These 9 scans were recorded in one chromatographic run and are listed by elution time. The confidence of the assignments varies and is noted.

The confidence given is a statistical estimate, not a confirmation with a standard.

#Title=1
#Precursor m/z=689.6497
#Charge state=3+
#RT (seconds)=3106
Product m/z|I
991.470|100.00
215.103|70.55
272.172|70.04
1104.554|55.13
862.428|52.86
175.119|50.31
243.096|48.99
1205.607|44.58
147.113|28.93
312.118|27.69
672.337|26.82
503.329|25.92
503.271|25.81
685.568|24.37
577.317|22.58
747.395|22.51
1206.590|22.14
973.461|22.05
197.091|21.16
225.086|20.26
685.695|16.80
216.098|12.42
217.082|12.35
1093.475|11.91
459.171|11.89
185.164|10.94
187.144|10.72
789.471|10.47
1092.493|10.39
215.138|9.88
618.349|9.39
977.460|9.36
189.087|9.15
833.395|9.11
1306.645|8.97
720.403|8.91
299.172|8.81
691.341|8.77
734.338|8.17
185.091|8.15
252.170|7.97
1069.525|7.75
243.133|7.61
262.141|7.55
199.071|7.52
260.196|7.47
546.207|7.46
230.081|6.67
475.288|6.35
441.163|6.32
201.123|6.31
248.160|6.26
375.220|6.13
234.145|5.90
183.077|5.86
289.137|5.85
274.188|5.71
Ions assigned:
y1: 175.119
int TI-CO: 187.144
int ST: 189.087
int SE-H2O: 199.071
a2: 215.103
int TI: 215.138
int TN: 216.098
int SE: 217.082
b2-H2O: 225.086
b2: 243.096
int IE: 243.133
y4²⁺: 252.170
y2: 274.188
b3-H2O: 312.118
b4-H2O: 441.163
b4: 459.171
y4: 503.329
b5: 546.207
y5: 618.349
y6: 747.395
y7: 862.428
y8-H2O: 973.461
y8: 991.470
y9: 1104.554
y10: 1205.607
y11: 1306.645
Potential peptides:
1. (+26.02)-ESSESTNTTIEDEDTKVR (85%)

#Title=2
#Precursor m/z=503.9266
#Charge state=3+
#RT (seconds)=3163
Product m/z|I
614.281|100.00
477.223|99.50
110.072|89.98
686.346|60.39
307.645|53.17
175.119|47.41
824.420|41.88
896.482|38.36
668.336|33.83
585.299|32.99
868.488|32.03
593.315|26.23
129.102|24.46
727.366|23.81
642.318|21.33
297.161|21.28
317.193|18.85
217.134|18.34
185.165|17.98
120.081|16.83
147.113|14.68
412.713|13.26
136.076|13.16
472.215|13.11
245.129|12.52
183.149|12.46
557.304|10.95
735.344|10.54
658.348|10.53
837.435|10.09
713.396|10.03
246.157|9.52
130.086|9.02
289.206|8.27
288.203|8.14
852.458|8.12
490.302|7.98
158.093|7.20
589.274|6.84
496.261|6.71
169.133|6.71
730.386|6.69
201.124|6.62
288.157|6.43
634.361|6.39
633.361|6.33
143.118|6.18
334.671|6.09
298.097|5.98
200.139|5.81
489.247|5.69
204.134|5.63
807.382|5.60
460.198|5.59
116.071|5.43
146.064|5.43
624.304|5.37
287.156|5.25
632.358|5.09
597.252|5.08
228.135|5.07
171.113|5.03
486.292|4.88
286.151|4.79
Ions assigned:
imm. H: 110.072
a1: 116.071
int GL-CO: 143.118
y1-NH3: 158.093
int GL: 171.113
y1: 175.119
y2: 246.157
int HC(+57.02): 298.097
y5²⁺: 307.645
y3: 317.193
b6-H2O²⁺: 334.671
y7²⁺: 412.713
y4-NH3: 460.198
b4: 472.215
y4: 477.223
a5: 557.304
b5: 585.299
y5-NH3: 597.252
y5: 614.281
a6: 658.348
b6: 686.346
y6: 727.366
y7: 824.420
a8: 868.488
b8: 896.482
Potential peptides:
1. (+42.01)-TRDGLTPLHC(+57.02)AAR (80%)

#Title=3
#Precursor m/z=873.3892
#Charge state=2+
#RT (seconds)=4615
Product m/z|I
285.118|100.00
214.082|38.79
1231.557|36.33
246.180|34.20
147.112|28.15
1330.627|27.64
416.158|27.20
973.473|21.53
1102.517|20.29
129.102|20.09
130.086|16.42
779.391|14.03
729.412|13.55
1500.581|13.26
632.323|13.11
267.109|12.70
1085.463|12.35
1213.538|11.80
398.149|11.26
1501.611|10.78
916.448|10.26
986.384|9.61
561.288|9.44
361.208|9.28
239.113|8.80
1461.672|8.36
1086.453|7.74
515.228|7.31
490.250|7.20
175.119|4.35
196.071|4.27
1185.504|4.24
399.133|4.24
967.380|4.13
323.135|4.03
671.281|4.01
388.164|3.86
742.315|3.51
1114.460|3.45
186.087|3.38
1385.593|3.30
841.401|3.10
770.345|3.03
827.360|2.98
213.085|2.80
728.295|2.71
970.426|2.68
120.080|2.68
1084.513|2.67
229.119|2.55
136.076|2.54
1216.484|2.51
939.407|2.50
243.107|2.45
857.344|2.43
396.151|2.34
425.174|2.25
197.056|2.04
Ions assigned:
imm. F: 120.080
y1-H2O: 129.102
y1-NH3: 130.086
y1: 147.112
a2: 186.087
b2-H2O: 196.071
b2-NH3: 197.056
b2: 214.082
int VE: 229.119
y2: 246.180
b3-H2O: 267.109
b3: 285.118
y3: 361.208
a4: 388.164
b4-H2O: 398.149
b4-NH3: 399.133
b4: 416.158
y4: 490.250
b5: 515.228
y5: 561.288
y6: 632.323
y7: 779.391
y8: 916.448
y9: 973.473
y10-H2O: 1084.513
y10: 1102.517
b10: 1114.460
b11: 1185.504
y11-H2O: 1213.538
y11: 1231.557
y12: 1330.627
y13: 1461.672
Potential peptides:
1. (+42.01)-GNAMVEEGHFAAEDVK (65%)

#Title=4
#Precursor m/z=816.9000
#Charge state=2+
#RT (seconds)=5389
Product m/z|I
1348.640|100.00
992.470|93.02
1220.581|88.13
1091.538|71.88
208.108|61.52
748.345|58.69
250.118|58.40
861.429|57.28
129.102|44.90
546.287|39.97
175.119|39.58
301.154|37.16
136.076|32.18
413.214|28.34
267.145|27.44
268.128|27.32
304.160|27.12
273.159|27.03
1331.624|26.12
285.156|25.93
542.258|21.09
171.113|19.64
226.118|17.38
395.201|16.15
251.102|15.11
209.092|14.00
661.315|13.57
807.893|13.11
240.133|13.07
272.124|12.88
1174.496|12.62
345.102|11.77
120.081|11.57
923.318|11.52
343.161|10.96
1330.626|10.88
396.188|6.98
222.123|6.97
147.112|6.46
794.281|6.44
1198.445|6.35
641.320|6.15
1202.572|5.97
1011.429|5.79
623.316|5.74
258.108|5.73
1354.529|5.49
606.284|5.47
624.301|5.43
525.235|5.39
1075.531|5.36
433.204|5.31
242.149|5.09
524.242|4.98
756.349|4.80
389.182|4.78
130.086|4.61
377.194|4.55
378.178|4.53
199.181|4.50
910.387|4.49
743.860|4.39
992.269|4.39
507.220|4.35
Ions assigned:
y1: 175.119
int QE: 258.108
b2-H2O: 267.145
b2-NH3: 268.128
b2: 285.156
y2: 304.160
b3-H2O: 395.201
b3-NH3: 396.188
b3: 413.214
y3: 433.204
b4-H2O: 524.242
b4: 542.258
y4: 546.287
b5-H2O: 623.316
b5-NH3: 624.301
b5: 641.320
y5: 661.315
y6: 748.345
p-H2O²⁺: 807.893
y7: 861.429
y8: 992.470
y9: 1091.538
y10-H2O: 1202.572
y10: 1220.581
y11-H2O: 1330.626
y11-NH3: 1331.624
y11: 1348.640
Potential peptides:
1. (+42.01)-NKQEVMISDLEER (85%)

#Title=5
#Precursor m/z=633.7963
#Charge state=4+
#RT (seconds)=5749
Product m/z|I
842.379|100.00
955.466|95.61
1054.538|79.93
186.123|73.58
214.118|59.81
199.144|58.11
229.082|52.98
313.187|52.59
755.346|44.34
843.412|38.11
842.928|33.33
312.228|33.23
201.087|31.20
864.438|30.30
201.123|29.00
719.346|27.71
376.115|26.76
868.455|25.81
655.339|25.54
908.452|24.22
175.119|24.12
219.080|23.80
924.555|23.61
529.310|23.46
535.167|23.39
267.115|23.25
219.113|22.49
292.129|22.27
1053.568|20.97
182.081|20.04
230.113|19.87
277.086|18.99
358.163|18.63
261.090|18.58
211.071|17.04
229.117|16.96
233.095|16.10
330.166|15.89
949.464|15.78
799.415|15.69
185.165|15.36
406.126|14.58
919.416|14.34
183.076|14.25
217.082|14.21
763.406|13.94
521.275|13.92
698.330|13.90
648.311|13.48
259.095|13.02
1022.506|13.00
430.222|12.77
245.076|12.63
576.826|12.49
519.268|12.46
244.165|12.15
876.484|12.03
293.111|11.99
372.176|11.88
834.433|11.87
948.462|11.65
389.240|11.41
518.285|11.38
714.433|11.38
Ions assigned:
a2: 201.087
b2-H2O: 211.071
b2: 229.082
y3: 389.240
y4: 518.285
y10²⁺: 576.826
y5: 655.339
y14²⁺: 799.415
y15²⁺: 842.928
y7: 868.455
y16²⁺: 908.452
y18²⁺: 1022.506
y9: 1053.568
Potential peptides:
1. (+42.01)-ADMEDLMSSKDDVGKNVHELEK (45%)

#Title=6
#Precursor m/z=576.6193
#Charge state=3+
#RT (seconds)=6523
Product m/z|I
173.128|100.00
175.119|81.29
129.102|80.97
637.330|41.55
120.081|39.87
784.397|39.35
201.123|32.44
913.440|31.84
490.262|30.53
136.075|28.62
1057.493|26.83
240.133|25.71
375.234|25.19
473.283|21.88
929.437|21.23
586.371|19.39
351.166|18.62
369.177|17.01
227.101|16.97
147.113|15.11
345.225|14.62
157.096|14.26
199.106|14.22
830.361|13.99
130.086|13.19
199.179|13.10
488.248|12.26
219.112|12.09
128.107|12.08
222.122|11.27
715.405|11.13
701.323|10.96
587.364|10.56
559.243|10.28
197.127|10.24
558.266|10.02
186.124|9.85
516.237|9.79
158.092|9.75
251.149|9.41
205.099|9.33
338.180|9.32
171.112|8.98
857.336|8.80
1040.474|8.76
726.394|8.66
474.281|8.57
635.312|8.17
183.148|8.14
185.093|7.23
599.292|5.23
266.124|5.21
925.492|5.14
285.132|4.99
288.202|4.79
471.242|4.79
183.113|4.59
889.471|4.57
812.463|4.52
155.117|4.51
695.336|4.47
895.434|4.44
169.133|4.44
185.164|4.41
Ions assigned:
imm. F: 120.081
imm. Y: 136.075
y1-NH3: 158.092
a2: 173.128
y1: 175.119
b2-H2O: 183.113
b2: 201.123
y3²⁺: 219.112
y5²⁺: 351.166
y5: 701.323
y6: 830.361
y7: 929.437
y8-NH3: 1040.474
y8: 1057.493
Potential peptides:
1. TVVSFHQVEYTFDR (99%)

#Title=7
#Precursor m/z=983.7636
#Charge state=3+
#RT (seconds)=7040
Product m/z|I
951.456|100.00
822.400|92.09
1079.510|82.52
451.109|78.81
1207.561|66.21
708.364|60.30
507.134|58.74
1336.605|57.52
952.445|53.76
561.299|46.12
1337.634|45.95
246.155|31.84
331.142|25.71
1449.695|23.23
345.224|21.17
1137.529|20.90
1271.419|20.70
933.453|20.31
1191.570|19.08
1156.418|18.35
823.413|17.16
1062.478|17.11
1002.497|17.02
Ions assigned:
y2: 246.155
y3: 345.224
b3: 451.109
y5: 561.299
y6: 708.364
y7: 822.400
y8-H2O: 933.453
y8: 951.456
y17-NH3²⁺: 1002.497
y9-NH3: 1062.478
y9: 1079.510
b9: 1156.418
y10: 1207.561
b10: 1271.419
y11: 1336.605
y12: 1449.695
Potential peptides:
1. C(+39.99)FC(+57.02)M(+15.99)TDDKVDKTLEQQENFSEVAR (70%)

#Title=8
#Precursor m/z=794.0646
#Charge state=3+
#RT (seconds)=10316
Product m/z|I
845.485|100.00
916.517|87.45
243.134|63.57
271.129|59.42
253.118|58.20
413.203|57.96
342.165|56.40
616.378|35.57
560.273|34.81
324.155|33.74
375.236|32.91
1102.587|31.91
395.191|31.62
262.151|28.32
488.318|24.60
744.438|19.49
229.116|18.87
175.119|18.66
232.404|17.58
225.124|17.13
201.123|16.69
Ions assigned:
y1: 175.119
int LS: 201.123
a2: 243.134
b2-H2O: 253.118
y2: 262.151
b2: 271.129
b3-H2O: 324.155
b3: 342.165
y3: 375.236
b4-H2O: 395.191
b4: 413.203
y4: 488.318
b5: 560.273
y5: 616.378
y6: 744.438
y7: 845.485
y8: 916.517
y10: 1102.587
Potential peptides:
1. (+42.01)-EVAAFAQFGSDLDAATQQLLSR (90%)

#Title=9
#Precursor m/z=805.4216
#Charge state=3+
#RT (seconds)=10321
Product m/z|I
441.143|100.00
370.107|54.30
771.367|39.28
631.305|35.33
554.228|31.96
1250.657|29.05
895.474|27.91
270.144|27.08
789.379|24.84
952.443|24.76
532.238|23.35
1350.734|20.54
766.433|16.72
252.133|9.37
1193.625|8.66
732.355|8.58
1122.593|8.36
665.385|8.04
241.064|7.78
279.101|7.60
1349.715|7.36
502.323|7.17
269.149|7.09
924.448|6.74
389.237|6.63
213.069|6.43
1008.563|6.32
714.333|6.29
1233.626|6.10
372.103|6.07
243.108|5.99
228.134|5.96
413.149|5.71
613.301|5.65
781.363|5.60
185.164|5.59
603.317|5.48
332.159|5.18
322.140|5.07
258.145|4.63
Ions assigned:
int NI: 228.134
int GAN: 243.108
b2-H2O: 252.133
y2-H2O: 258.145
b2: 270.144
int TGY: 322.140
y3: 389.237
y4: 502.323
b4: 532.238
a5: 603.317
b5-H2O: 613.301
b5: 631.305
y5: 665.385
b6-H2O: 714.333
b6: 732.355
y6: 766.433
b7-H2O: 771.367
b7: 789.379
y7: 895.474
a8: 924.448
b8: 952.443
y8: 1008.563
y9: 1122.593
y10: 1193.625
y11-NH3: 1233.626
y11: 1250.657
y12: 1349.715
Potential peptides:
1. (+42.01)-INFDVTGYIVGANIETYLLEK (90%)

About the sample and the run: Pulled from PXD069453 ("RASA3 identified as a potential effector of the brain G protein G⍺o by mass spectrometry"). Sample organism: Mus musculus. Experimental condition: material: whole brain lysate immunoprecipitate; treatment: anti-Gαo IP, GTPγS; dose: 100 µM nucleotide; extract: gel plug in-gel tryptic digest. Digestion was done with trypsin. Measurements were performed with Q Exactive Plus as the instrument.